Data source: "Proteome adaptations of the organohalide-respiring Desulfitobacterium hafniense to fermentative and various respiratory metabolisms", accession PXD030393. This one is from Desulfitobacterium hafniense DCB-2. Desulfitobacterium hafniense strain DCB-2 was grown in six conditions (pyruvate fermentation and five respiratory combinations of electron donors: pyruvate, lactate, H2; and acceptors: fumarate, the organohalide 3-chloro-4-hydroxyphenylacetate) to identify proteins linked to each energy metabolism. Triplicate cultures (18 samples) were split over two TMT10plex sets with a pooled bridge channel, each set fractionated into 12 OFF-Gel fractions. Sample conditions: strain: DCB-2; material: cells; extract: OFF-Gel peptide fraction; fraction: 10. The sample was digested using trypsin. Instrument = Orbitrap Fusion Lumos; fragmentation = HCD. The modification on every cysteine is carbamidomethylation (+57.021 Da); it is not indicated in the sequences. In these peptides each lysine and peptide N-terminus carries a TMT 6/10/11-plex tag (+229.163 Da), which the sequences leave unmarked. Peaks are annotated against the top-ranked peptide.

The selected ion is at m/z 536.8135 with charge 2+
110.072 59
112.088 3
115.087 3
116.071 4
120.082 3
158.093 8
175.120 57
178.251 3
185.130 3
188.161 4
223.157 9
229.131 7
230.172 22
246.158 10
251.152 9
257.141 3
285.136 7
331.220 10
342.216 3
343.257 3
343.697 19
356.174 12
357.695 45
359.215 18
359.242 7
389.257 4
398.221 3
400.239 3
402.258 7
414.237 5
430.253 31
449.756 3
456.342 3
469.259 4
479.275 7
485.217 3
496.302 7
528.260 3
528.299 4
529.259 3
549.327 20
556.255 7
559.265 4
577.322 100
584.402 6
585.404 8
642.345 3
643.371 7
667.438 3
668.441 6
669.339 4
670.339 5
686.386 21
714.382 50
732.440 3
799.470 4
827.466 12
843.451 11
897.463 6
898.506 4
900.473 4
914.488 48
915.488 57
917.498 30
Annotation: {"imm H": 110.072, "imm R-17": 112.088, "imm F": 120.082, "y1-17": 158.093, "y1": 175.120, "internal-IA": 185.130, "internal-HI-28": 223.157, "y2-17": 229.131, "cleaved tag": 230.172, "y2": 246.158, "internal-HI": 251.152, "internal-FH-28": 257.141, "internal-FH": 285.136, "a1": 331.220, "y3-17": 342.216, "internal-AFH": 356.174, "b4(2+)": 357.695, "b1": 359.215, "y3": 359.242, "internal-FHI": 398.221, "a2": 402.258, "b5(2+)": 414.237, "b2": 430.253, "b6(2+)": 449.756, "internal-AFHI": 469.259, "y4-17": 479.275, "y4": 496.302, "p-17(2+)": 528.299, "a3": 549.327, "b3": 577.322, "y5": 643.371, "a4": 686.386, "b4": 714.382, "a5": 799.470, "b5": 827.466, "b6": 898.506}
ID: EAFHIAR
Match probability: 99%
Other possibilities: n/a
Modifications: only the fixed ones
Precursor mass error: +9.0 ppm
Explained intensity: 69%
Bond coverage: 6 of 6
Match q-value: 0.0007
Measured neutral mass: 1071.612 Da